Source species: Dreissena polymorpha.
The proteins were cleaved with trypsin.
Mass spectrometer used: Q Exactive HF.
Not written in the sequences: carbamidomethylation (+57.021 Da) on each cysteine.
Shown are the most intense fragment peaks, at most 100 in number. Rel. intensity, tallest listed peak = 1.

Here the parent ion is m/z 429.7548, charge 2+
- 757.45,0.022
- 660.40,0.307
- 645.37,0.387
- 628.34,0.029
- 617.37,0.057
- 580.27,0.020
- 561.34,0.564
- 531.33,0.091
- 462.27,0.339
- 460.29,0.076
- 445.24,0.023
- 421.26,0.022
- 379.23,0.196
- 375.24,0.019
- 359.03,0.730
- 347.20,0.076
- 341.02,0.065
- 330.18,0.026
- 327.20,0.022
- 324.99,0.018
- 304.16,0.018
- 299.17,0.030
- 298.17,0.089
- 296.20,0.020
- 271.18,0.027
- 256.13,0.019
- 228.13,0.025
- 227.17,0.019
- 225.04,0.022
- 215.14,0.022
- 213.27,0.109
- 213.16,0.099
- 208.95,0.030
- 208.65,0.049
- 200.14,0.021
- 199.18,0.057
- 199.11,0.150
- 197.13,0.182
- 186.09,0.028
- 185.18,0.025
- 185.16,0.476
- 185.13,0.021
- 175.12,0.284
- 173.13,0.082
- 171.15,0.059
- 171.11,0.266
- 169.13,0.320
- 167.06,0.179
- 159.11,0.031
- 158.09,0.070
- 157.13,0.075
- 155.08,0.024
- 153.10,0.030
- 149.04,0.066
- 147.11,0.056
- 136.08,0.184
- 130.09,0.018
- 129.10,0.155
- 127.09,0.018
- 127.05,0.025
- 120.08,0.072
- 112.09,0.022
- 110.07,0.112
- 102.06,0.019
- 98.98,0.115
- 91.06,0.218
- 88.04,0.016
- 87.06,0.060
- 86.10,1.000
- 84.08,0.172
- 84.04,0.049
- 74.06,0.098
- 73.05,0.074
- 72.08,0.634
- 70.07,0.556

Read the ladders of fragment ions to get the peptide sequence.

Neutral mass 857.495 Da (precursor m/z 429.7548, 2+).

y fragments, read from the C-terminus, starting with one water and one proton (19.018):
y1 175.12: +156.10 = R
y3 375.24: +200.12 = a gap, perhaps L/I + S, or T + V
y4 462.27: +87.03 = S
y5 561.34: +99.07 = V
y6 660.40: +99.06 = V
y7 757.45: +97.05 = P
The gap from the last y ion to the whole peptide (MH+) is 101.05, which corresponds to T

Series: b; read from: N-terminus; start: a proton (1.007):
b2 199.11: +198.10 = a gap, perhaps P + T
b3 298.17: +99.06 = V

Reading, N- to C-terminus: TPVVS{200.12}R (unresolved stretches are given as masses).

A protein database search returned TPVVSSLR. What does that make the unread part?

Gap 200.12 -> SL (200.116)
The whole peptide comes to 857.497 Da, against 857.495 measured.

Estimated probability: 0.99
Peak labels: y1 at 175.12 | y3 at 375.24 | y4 at 462.27 | y5 at 561.34 | y6 at 660.40 | y7 at 757.45 | y7++ at 379.23 | b2 at 199.11 | b3 at 298.17 | y1-NH3 at 158.09 | y2-NH3 at 271.18 | y4-NH3 at 445.24 | a1 at 74.06 | a2 at 171.11 | PV-CO internal at 169.13 | PV internal at 197.13 | PVV internal at 296.20 | P immonium at 70.07 | V immonium at 72.08 | L/I immonium at 86.10 | R-NH3 immonium at 112.09